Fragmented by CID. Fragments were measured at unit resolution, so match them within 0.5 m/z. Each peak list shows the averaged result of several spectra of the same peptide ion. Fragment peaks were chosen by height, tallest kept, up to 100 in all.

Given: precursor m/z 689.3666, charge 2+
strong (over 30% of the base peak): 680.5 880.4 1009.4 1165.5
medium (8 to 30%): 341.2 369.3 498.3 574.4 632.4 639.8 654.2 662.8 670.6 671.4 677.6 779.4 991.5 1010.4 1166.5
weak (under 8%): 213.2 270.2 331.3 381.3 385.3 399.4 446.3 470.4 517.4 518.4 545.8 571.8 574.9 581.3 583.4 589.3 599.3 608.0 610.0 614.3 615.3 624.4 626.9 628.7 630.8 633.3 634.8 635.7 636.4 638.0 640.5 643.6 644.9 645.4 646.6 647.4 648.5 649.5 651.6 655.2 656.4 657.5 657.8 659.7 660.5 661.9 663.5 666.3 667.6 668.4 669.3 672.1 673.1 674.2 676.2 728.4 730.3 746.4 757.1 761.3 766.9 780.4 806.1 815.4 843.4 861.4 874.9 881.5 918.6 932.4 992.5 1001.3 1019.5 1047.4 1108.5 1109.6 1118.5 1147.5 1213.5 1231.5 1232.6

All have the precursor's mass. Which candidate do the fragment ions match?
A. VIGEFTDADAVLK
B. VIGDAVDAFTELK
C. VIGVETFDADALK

VIGVETFDADALK, listed as C.

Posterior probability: 0.99
Annotation: 1009.4 = y9 | 1165.5 = y11 | 880.4 = y8 | 680.5 = prec-H2O++ | 779.4 = y7 | 991.5 = y9-H2O | 632.4 = y6 | 1166.5 = y11 isotope | 341.2 = a4 | 1010.4 = y9 isotope | 574.4 = y11-H2O++ | 369.3 = b4 | 639.8 = y12++ | 498.3 = b5 | 517.4 = y5 | 1108.5 = y10 | 581.3 = b6-H2O | 881.5 = y8 isotope | 270.2 = b3 | 1147.5 = y11-H2O | 213.2 = b2 | 1231.5 = b12 | 446.3 = y4 | 599.3 = b6 | 746.4 = b7 | 861.4 = b8 | 728.4 = b7-H2O | 1047.4 = b10 | 614.3 = y6-H2O | 780.4 = y7 isotope | 843.4 = b8-H2O | 633.3 = y6 isotope | 932.4 = b9 | 331.3 = y3 | 470.4 = a5 | 518.4 = y5 isotope | 761.3 = y7-H2O | 1118.5 = b11 | 1232.6 = b12 isotope | 1109.6 = y10 isotope